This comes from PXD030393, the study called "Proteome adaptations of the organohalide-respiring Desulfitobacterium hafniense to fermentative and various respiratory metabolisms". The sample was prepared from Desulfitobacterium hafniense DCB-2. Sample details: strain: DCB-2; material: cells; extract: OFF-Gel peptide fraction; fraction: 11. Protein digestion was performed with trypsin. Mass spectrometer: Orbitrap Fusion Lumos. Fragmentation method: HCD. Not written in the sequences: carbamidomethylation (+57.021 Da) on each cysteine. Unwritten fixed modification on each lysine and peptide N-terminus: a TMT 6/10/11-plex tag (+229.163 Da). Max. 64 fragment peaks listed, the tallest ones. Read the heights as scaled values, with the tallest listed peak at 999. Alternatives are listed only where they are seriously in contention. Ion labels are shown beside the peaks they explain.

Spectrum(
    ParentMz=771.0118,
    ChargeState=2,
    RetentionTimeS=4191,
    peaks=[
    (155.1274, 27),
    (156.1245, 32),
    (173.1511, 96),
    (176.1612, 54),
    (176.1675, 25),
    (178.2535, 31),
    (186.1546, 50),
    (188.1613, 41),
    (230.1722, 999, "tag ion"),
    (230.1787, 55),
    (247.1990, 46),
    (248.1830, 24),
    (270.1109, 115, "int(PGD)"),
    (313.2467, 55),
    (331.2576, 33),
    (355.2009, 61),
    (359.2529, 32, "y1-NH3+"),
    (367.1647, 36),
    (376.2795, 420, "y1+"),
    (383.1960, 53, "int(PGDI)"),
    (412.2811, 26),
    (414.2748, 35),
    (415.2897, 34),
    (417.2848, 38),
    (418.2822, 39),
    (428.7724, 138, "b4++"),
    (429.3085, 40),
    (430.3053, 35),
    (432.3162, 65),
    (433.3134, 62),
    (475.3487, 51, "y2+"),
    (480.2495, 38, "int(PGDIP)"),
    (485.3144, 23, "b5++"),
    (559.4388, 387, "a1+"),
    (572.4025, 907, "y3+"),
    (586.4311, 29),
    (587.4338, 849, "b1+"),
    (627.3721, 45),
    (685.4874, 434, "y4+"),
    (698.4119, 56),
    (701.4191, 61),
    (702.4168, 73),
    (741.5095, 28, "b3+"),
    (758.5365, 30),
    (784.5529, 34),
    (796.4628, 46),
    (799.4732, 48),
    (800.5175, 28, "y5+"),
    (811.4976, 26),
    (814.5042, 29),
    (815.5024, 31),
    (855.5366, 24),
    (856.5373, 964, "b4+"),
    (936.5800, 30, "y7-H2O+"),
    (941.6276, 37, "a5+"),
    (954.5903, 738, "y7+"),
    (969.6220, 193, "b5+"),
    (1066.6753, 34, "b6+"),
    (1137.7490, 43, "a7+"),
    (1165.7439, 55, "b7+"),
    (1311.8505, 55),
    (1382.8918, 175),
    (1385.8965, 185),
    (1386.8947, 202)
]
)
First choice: KPGDIPVK
ID confidence: confident
Mods: only the fixed ones
Formula: C63[13C]12H128N13[15N]3O17
Theoretical neutral mass: 1539.9957 Da
Precursor error: +8.7 ppm
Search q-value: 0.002
Protein's organism: Desulfitobacterium hafniense
Residues the ladder does not order: P2-G3